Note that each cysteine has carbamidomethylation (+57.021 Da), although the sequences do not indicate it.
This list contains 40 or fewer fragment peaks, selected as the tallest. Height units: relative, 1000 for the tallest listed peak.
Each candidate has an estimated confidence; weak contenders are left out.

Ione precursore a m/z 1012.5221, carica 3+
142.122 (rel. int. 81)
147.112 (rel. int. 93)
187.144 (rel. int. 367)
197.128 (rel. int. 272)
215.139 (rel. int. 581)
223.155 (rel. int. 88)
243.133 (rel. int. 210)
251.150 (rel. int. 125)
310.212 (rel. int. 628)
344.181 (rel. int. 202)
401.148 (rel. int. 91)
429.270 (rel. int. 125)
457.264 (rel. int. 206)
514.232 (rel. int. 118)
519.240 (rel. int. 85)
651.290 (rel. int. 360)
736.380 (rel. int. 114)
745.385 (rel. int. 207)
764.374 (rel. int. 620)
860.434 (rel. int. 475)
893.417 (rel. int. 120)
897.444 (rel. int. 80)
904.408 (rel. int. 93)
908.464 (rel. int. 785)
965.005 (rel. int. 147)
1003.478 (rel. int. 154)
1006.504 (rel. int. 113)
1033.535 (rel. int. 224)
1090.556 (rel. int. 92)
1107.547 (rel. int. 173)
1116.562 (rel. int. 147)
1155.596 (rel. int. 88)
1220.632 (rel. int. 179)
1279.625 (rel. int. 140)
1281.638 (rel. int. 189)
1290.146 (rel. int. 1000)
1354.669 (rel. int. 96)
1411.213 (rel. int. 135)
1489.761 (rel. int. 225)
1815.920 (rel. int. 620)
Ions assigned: 1290.146 [y23(2+)] | 908.464 [y16(2+)] | 310.212 [b3-H2O] | 1815.920 [y16] | 215.139 [b2] | 187.144 [a2] | 651.290 [PGDMIH internal] | 197.128 [b2-H2O] | 1489.761 [y12] | 1033.535 [y18(2+)] | 243.133 [LE internal] | 745.385 [y12(2+)] | 457.264 [b4] | 344.181 [TLE internal] | 1281.638 [y23-NH3(2+)] | 1220.632 [b11] | 1107.547 [b10] | 1003.478 [y8] | 965.005 [y17(2+)] | 1116.562 [y9] | 1279.625 [y10] | 1411.213 [y25(2+)] | 429.270 [a4] | 251.150 [IH internal] | 514.232 [PGDMI internal] | 736.380 [y12-H2O(2+)] | 1354.669 [y24(2+)] | 147.112 [y1] | 904.408 [y7] | 401.148 [PGDM internal] | 223.155 [IH-CO internal] | 1155.596 [y20(2+)] | 519.240 [y4]
Ranked matches:
  ITLEPGDMIHIPAGTPLYIVNRDENEK (99%)
Mass error: +0.4 ppm | Explained intensity: 84% | Bonds covered: 14 of 26 | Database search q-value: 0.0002 | Observed mass: 3034.544 Da

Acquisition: Sample conditions: organism: Glycine max; material: soybean protein isolate; extract: alkaline extraction, acid precipitation, soluble at pH 7.2, ultrafiltration 3 kDa. Enzymatic digestion was performed using trypsin. Instrument: Orbitrap Exploris 480 (fragmentation by HCD).